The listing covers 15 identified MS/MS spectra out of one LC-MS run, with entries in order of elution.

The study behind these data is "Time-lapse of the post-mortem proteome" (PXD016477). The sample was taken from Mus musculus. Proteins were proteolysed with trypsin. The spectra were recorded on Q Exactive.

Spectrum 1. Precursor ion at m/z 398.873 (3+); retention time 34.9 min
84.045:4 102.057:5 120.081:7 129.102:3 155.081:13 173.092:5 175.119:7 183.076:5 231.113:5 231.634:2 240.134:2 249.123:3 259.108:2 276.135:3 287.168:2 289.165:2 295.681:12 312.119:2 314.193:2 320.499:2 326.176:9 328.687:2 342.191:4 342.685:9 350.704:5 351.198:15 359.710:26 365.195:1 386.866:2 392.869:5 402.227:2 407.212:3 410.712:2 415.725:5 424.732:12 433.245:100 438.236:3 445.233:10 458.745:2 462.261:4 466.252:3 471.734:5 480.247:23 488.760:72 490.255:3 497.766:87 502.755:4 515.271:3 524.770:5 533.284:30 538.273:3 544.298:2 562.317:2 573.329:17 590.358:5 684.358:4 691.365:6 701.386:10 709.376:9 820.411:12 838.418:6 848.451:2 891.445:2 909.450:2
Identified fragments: 175.119 y1 +R; 462.261 y3 +MR; 231.634 y3^2; 590.358 y4 +K; 295.681 y4^2; 359.710 y5^2 +Q; 433.245 y6^2 +F; 289.165 y6^3; 497.766 y7^2 +E; 533.284 y8^2 +A; 314.193 y2-NH3; 445.233 y3-NH3; 573.329 y4-NH3; 287.168 y4-NH3^2; 701.386 y5-NH3; 351.198 y5-NH3^2; 848.451 y6-NH3; 424.732 y6-NH3^2; 488.760 y7-H2O^2; 524.770 y8-NH3^2; 183.076 b2-H2O; 312.119 b3-H2O; 102.057 a1; 173.092 a2; 392.869 p-H2O^3; 276.135 FQ internal; 544.298 QKMR internal; 84.045 immonium E-H2O; 120.081 immonium F
Proposed peptides:
1. EAEFQKMRR: high
Neutral mass: 1193.597 Da

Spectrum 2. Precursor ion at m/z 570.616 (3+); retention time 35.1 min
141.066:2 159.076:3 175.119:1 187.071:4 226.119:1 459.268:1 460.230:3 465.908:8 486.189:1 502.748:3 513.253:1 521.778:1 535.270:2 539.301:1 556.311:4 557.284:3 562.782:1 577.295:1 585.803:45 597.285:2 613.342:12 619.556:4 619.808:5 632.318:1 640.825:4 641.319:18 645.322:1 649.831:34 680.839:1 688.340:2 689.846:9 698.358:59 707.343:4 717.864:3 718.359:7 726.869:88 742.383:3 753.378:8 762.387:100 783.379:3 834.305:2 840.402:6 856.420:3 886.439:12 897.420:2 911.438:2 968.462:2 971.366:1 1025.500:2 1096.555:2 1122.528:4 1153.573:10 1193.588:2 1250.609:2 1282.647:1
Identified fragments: 175.119 y1 +R; 459.268 y4 +QGV; 613.342 y6 +GP; 742.383 y7 +E; 886.439 y9 +GS; 521.778 y10^2 +R; 585.803 y12^2 +GA; 649.831 y13^2 +Q; 698.358 y14^2 +P; 726.869 y15^2 +G; 762.387 y16^2 +A; 187.071 b2 +GE; 968.462 b11; 1096.555 y11-NH3; 1153.573 y12-NH3; 577.295 y12-NH3^2; 640.825 y13-H2O^2; 641.319 y13-NH3^2; 689.846 y14-NH3^2; 717.864 y15-H2O^2; 718.359 y15-NH3^2; 753.378 y16-H2O^2; 159.076 a2; 226.119 PQ internal
Proposed peptides:
1. GEAGPQGARGSEGPQGVR: high
Organism: Mus musculus | Neutral mass: 1708.826 Da

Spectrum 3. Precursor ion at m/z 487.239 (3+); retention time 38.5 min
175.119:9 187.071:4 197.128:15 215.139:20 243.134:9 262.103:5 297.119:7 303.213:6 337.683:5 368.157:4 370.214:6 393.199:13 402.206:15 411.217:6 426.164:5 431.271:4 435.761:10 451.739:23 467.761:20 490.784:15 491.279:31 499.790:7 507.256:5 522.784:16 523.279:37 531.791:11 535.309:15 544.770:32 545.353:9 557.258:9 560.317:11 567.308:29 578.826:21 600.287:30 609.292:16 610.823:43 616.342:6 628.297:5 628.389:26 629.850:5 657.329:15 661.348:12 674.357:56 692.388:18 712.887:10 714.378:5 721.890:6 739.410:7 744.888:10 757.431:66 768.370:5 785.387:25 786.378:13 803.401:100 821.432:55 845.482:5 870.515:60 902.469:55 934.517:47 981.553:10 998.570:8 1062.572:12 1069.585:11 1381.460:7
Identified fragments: 175.119 y1 +R; 303.213 y2 +K; 431.271 y3 +Q; 560.317 y4 +E; 674.357 y5 +N; 337.683 y5^2; 803.401 y6 +E; 402.206 y6^2; 902.469 y7 +V; 451.739 y7^2; 544.770 y9^2 +GE; 609.292 y10^2 +E; 243.134 b2 +EL; 657.329 y5-NH3; 785.387 y6-H2O; 786.378 y6-NH3; 393.199 y6-H2O^2; 507.256 y8-H2O^2; 600.287 y10-H2O^2; 215.139 a2
Proposed peptides:
1. ELEGEVENEQKR: high
Neutral mass: 1458.695 Da

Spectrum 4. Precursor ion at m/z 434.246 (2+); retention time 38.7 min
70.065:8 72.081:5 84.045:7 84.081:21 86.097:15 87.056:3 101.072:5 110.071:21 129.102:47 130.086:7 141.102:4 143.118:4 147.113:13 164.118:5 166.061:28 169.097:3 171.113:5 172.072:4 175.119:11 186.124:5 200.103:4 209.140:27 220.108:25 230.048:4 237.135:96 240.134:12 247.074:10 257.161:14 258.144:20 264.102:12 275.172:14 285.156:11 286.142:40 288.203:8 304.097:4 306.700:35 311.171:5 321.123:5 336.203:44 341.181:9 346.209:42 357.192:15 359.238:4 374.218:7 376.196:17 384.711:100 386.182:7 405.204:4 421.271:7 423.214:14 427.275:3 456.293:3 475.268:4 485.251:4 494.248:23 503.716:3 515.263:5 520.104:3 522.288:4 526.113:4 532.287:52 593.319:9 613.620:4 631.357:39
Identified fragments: 147.113 y1 +K; 275.172 y2 +Q; 346.209 y3 +A; 532.287 y4 +W; 631.357 y5 +V; 384.711 y6^2 +H; 237.135 b2 +VH; 336.203 b3 +V; 593.319 b5 +WA; 129.102 y1-H2O; 130.086 y1-NH3; 257.161 y2-H2O; 258.144 y2-NH3; 515.263 y4-NH3; 376.196 y6-NH3^2; 209.140 a2; 200.103 AQ internal; 357.192 VWA internal; 386.182 WAQ internal; 423.214 HVW internal; 485.251 VWAQ internal; 494.248 HVWA internal; 72.081 immonium V; 84.045 immonium Q-NH3; 84.081 immonium K-NH3; 101.072 immonium Q; 110.071 immonium H
Proposed peptides:
1. VHVWAQK: high
Organism: Mus musculus | Neutral mass: 866.477 Da

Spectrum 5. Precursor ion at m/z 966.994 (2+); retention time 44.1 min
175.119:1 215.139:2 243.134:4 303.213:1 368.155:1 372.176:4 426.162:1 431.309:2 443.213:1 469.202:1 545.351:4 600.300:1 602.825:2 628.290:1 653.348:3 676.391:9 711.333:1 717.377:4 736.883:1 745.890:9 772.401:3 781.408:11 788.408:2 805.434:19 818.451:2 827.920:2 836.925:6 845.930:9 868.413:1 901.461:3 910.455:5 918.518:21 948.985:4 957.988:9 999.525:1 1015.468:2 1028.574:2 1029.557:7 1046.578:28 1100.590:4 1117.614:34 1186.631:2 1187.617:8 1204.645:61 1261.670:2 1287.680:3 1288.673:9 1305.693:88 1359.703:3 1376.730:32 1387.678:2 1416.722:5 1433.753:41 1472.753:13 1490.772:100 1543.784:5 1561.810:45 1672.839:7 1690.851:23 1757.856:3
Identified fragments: 175.119 y1 +R; 303.213 y2 +K; 431.309 y3 +K; 545.351 y4 +N; 676.391 y5 +M; 805.434 y6 +E; 918.518 y7 +I; 1046.578 y8 +Q; 1117.614 y9 +A; 1204.645 y10 +S; 602.825 y10^2; 1305.693 y11 +T; 653.348 y11^2; 1376.730 y12 +A; 1433.753 y13 +G; 717.377 y13^2; 1490.772 y14 +G; 745.890 y14^2; 1561.810 y15 +A; 781.408 y15^2; 1690.851 y16 +E; 845.930 y16^2; 910.455 y17^2 +E; 243.134 b2 +LE; 372.176 b3 +E; 443.213 b4 +A; 628.290 b7 +GGA; 1015.468 b11; 788.408 y6-NH3; 1028.574 y8-H2O; 1029.557 y8-NH3; 1100.590 y9-NH3; 1186.631 y10-H2O; 1187.617 y10-NH3; 1287.680 y11-H2O; 1288.673 y11-NH3; 1359.703 y12-NH3; 1416.722 y13-NH3; 1472.753 y14-H2O; 736.883 y14-H2O^2; 772.401 y15-H2O^2; 1672.839 y16-H2O; 836.925 y16-H2O^2; 711.333 b8-H2O; 215.139 a2; 600.300 a7; 957.988 p-H2O^2
Proposed peptides:
1. LEEAGGATSAQIEMNKKR: high
Neutral mass: 1931.973 Da

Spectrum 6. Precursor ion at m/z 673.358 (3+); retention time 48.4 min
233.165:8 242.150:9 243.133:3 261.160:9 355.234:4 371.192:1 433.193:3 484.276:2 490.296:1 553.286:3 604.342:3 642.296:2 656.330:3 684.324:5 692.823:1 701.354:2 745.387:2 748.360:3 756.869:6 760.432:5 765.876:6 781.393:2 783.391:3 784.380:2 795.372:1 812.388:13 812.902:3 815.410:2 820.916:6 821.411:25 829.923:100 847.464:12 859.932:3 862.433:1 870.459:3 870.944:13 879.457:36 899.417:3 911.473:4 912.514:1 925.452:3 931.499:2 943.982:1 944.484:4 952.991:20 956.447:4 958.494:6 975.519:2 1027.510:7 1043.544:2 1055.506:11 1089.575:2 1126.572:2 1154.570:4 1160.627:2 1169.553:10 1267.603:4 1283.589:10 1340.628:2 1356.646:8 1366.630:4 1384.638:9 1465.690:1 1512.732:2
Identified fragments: 490.296 y4; 604.342 y5 +N; 760.432 y7 +GV; 847.464 y8 +S; 975.519 y9 +Q; 781.393 y14^2; 829.923 y15^2 +P; 879.457 y16^2 +V; 952.991 y17^2 +F; 261.160 b2 +IF; 912.514 b8; 1043.544 b9 +M; 958.494 y9-NH3; 820.916 y15-H2O^2; 821.411 y15-NH3^2; 870.459 y16-H2O^2; 870.944 y16-NH3^2; 943.982 y17-H2O^2; 944.484 y17-NH3^2; 1154.570 b10-NH3; 812.902 b15-H2O^2; 233.165 a2; 553.286 PARNN internal; 684.324 PARNNM internal
Proposed peptides:
1. IFVPARNNMQSGVNNTKK: high
Organism: Mus musculus | Neutral mass: 2017.052 Da

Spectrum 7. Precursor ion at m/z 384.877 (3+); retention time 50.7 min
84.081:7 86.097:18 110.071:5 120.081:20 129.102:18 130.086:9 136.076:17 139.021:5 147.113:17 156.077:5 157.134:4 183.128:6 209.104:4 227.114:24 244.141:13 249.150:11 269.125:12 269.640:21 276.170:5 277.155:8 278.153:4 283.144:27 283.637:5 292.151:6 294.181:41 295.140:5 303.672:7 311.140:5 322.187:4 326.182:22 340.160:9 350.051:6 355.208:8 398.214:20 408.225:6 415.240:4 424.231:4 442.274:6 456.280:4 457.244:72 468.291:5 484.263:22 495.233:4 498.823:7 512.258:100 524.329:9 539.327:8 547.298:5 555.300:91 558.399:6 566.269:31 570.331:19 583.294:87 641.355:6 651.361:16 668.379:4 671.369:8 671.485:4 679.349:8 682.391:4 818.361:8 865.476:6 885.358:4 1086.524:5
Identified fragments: 147.113 y1 +K; 294.181 y2 +F; 457.244 y3 +Y; 570.331 y4 +L; 244.141 b2 +SR; 398.214 b4 +PG; 512.258 b5 +N; 583.294 b6 +A; 292.151 b6^2; 129.102 y1-H2O; 130.086 y1-NH3; 276.170 y2-H2O; 277.155 y2-NH3; 227.114 b2-NH3; 495.233 b5-NH3; 566.269 b6-NH3; 283.144 b6-H2O^2; 283.637 b6-NH3^2; 679.349 b7-NH3; 484.263 a5; 555.300 a6; 269.125 PGN internal; 311.140 YF internal; 340.160 PGNA internal; 84.081 immonium K-NH3; 86.097 immonium L/I; 120.081 immonium F; 136.076 immonium Y
Proposed peptides:
1. SRPGNALYFK: high
Organism: Mus musculus | Neutral mass: 1151.609 Da

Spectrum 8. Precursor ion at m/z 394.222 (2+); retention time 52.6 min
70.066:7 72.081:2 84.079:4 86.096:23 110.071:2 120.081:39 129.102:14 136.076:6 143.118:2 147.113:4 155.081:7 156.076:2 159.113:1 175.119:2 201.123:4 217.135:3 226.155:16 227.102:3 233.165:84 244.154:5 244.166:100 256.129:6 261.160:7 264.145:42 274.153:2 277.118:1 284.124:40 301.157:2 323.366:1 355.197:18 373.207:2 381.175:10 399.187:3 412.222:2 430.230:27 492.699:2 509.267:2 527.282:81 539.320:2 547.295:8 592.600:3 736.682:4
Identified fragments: 147.113 y1 +K; 244.166 y2 +P; 373.207 y3 +E; 430.230 y4 +G; 527.282 y5 +P; 264.145 y5^2; 261.160 b2 +LF; 129.102 y1-H2O; 226.155 y2-H2O; 355.197 y3-H2O; 412.222 y4-H2O; 509.267 y5-H2O; 233.165 a2; 155.081 PG internal; 227.102 EP internal; 284.124 PGE internal; 381.175 PGEP internal; 70.066 immonium P; 86.096 immonium L/I; 120.081 immonium F
Proposed peptides:
1. LFPGEPK: high
Organism: Mus musculus | Neutral mass: 786.429 Da

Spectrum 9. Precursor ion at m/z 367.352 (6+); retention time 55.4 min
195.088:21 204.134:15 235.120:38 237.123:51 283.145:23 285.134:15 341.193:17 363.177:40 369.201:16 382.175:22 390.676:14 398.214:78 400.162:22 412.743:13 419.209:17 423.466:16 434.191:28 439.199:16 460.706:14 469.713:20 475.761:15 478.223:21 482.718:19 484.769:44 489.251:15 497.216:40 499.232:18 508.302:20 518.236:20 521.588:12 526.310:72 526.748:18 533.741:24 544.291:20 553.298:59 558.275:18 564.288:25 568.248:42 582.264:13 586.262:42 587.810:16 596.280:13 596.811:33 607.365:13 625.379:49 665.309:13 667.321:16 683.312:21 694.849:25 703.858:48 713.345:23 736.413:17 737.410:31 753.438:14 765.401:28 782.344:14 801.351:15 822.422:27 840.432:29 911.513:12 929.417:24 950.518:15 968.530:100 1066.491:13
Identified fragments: 204.134 y2 +GK; 341.193 y3 +H; 398.214 y4 +G; 526.310 y5 +K; 625.379 y6 +V; 753.438 y7 +Q; 412.743 y8^2 +A; 911.513 y9 +S; 968.530 y10 +G; 484.769 y10^2; 553.298 y11^2 +H; 369.201 y11^3; 596.811 y12^2 +S; 703.858 y14^2 +DV; 564.288 y16^3 +HF; 736.413 y7-NH3; 950.518 y10-H2O; 475.761 y10-H2O^2; 544.291 y11-H2O^2; 587.810 y12-H2O^2; 694.849 y14-H2O^2; 237.123 a2; 195.088 HG internal; 235.120 PH internal; 285.134 HF internal; 400.162 HFD internal; 497.216 PHFD internal; 499.232 HFDV internal; 596.280 PHFDV internal; 683.312 PHFDVS internal
Proposed peptides:
1. TYFPHFDVSHGSAQVKGHGK: high
Neutral mass: 2198.068 Da

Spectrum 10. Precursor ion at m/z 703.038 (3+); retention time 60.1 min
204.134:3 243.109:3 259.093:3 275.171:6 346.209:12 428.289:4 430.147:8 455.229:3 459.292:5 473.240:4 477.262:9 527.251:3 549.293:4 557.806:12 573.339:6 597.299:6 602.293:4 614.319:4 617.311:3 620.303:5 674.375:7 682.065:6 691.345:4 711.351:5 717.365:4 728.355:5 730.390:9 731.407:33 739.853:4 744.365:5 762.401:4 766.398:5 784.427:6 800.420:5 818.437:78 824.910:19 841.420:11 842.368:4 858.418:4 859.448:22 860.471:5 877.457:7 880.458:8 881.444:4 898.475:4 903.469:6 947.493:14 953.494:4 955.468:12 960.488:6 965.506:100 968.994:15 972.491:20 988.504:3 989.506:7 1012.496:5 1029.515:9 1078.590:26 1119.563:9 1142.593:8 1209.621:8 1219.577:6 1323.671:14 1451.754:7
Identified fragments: 204.134 y2 +GK; 275.171 y3 +A; 346.209 y4 +A; 459.292 y5 +I; 573.339 y6 +N; 731.407 y8 +GT; 818.437 y9 +S; 965.506 y10 +F; 1078.590 y11 +L; 1209.621 y12 +M; 1323.671 y13 +N; 968.994 y18^2; 784.427 b7; 898.475 b8 +N; 1029.515 b9 +M; 1142.593 b10 +L; 717.365 b13^2 +FSG; 824.910 b15^2 +TN; 881.444 b16^2 +I; 800.420 y9-H2O; 947.493 y10-H2O; 903.469 y17-NH3^2; 960.488 y18-NH3^2; 880.458 b8-H2O; 1012.496 b9-NH3; 972.491 b19-NH3^2; 243.109 NQ internal
Proposed peptides:
1. AVNQDKKNMLFSGTNIAAGK: high
Neutral mass: 2106.092 Da

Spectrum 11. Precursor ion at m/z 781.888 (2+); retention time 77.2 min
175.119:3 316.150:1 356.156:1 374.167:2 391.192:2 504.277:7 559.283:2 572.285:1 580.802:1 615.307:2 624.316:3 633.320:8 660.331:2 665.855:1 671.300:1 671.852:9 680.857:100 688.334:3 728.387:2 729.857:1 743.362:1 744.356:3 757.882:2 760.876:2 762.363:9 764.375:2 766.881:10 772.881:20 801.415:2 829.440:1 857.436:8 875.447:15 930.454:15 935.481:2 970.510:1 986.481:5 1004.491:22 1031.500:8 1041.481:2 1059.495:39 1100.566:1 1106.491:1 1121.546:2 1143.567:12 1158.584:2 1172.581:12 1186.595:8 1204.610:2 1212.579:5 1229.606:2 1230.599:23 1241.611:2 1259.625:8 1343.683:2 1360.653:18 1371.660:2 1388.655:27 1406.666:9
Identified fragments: 175.119 y1 +R; 391.192 y3 +SE; 504.277 y4 +I; 633.320 y5 +E; 762.363 y6 +E; 875.447 y7 +L; 1004.491 y8 +E; 580.802 y9^2 +R; 624.316 y10^2 +S; 680.857 y11^2 +L; 316.150 b3 +SDL; 559.283 b5 +SR; 801.415 b7 +EL; 930.454 b8 +E; 1059.495 b9 +E; 1172.581 b10 +I; 1388.655 b12 +SE; 374.167 y3-NH3; 615.307 y5-H2O; 744.356 y6-H2O; 857.436 y7-H2O; 986.481 y8-H2O; 1143.567 y9-NH3; 572.285 y9-NH3^2; 1229.606 y10-H2O; 1230.599 y10-NH3; 1343.683 y11-NH3; 671.852 y11-H2O^2; 729.857 y12-NH3^2; 671.300 b6-NH3; 1041.481 b9-H2O; 1241.611 b11-H2O; 1031.500 a9; 1360.653 a12; 772.881 p-H2O^2
Proposed peptides:
1. SDLSRELEEISER: high
Neutral mass: 1561.761 Da

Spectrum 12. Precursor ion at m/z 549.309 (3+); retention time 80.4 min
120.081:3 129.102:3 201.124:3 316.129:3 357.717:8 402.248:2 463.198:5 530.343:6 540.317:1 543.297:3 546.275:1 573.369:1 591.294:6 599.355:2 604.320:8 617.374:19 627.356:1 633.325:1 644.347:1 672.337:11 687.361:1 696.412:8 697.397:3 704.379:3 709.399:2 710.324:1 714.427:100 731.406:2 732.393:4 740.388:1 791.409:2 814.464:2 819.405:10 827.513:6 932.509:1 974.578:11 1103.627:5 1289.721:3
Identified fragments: 402.248 y3 +NLR; 530.343 y4 +K; 617.374 y5 +S; 714.427 y6 +P; 357.717 y6^2; 827.513 y7 +I; 974.578 y8 +F; 1103.627 y9 +E; 709.399 y11^2 +KW; 543.297 b4; 672.337 b5 +E; 819.405 b6 +F; 696.412 y6-H2O; 697.397 y6-NH3; 201.124 a2; 791.409 a6; 316.129 WE internal; 463.198 WEF internal; 540.317 PSKNL internal; 591.294 KWEF internal; 120.081 immonium F
Proposed peptides:
1. DIKWEFIPSKNLR: high
Organism: Mus musculus | Neutral mass: 1644.905 Da

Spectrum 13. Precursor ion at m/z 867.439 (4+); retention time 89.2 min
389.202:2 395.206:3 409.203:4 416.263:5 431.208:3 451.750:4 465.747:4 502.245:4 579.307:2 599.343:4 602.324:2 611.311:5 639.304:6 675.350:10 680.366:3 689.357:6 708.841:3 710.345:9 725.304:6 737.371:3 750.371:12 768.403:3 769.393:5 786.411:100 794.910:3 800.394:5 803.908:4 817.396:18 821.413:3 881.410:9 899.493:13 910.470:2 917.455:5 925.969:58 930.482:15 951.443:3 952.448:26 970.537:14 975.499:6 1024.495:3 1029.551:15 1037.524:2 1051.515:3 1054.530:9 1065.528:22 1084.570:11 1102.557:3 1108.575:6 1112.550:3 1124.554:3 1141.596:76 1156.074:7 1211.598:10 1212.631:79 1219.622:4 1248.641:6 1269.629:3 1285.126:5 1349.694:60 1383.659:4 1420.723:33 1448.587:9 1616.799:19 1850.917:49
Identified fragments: 416.263 y3 +QIR; 602.324 y5 +AD; 689.357 y6 +S; 786.411 y7 +P; 899.493 y8 +I; 970.537 y9 +A; 1084.570 y10 +N; 1141.596 y11 +G; 1212.631 y12 +A; 1349.694 y13 +H; 675.350 y13^2; 1420.723 y14 +A; 803.908 y15^2 +W; 1850.917 y17 +PF; 925.969 y17^2; 975.499 y18^2 +V; 1054.530 y20^2 +GT; 817.396 b7; 409.203 b7^2; 930.482 b8 +L; 465.747 b8^2; 1029.551 b9 +V; 579.307 b10^2 +Q; 708.841 b13^2 +SDG; 1616.799 b15 +TV; 768.403 y7-H2O; 769.393 y7-NH3; 1124.554 y11-NH3; 794.910 y15-H2O^2; 917.455 y17-NH3^2; 750.371 b14-H2O^2; 800.394 b15-NH3^2; 431.208 PFW internal; 502.245 PFWA internal; 639.304 PFWAH internal; 710.345 PFWAHA internal
Proposed peptides:
1. YSFKGPHLVQSDGTVPFWAHAGNAIPSADQIR: high
Organism: Mus musculus | Neutral mass: 3465.727 Da

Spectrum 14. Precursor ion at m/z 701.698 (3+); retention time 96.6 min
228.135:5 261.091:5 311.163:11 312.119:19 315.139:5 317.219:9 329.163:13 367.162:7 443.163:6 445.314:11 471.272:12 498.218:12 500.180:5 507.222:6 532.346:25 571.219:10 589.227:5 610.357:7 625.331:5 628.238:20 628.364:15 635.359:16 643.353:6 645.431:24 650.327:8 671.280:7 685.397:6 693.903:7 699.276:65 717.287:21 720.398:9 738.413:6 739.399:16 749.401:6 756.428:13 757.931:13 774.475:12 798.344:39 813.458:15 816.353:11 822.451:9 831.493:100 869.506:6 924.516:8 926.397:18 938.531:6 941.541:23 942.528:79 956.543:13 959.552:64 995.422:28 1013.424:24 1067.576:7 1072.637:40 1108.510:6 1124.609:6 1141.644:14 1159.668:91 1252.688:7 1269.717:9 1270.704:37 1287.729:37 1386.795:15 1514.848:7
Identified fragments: 317.219 y3 +LGK; 445.314 y4 +K; 532.346 y5 +S; 645.431 y6 +L; 774.475 y7 +E; 831.493 y8 +G; 959.552 y9 +Q; 1072.637 y10 +I; 1159.668 y11 +S; 1287.729 y12 +Q; 1386.795 y13 +V; 693.903 y13^2; 1514.848 y15 +GA; 757.931 y15^2; 822.451 y16^2 +E; 589.227 b5; 717.287 b7 +GA; 816.353 b8 +V; 941.541 y9-H2O; 942.528 y9-NH3; 471.272 y9-H2O^2; 1269.717 y12-H2O; 1270.704 y12-NH3; 635.359 y12-H2O^2; 312.119 b3-NH3; 443.163 b4-NH3; 571.219 b5-H2O; 628.238 b6-H2O; 699.276 b7-H2O; 798.344 b8-H2O; 926.397 b9-H2O; 228.135 VQ internal; 261.091 EM internal
Proposed peptides:
1. QAEMEGAVQSIQGELSKLGK: high
Organism: Mus musculus | Neutral mass: 2102.072 Da

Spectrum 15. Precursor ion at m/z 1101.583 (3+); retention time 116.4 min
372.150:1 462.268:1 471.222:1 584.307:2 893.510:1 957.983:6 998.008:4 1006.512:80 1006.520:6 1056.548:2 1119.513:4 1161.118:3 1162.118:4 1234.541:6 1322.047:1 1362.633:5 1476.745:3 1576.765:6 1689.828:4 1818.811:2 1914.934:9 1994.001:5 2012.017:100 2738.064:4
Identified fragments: 462.268 y4; 1119.513 y9; 1234.541 y10 +D; 1362.633 y11 +K; 1576.765 y13 +TI; 957.983 y16^2 +PQL; 2012.017 y17 +P; 1006.512 y17^2; 1161.118 y20^2 +PLV; 584.307 b5; 1994.001 y17-H2O; 998.008 y17-NH3^2; 372.150 NQE internal; 471.222 VNQE internal
Proposed peptides:
1. LVNQEVLADPLVPPQLTIKDFYMTDSISR: fairly high
Organism: Mus musculus | Neutral mass: 3301.727 Da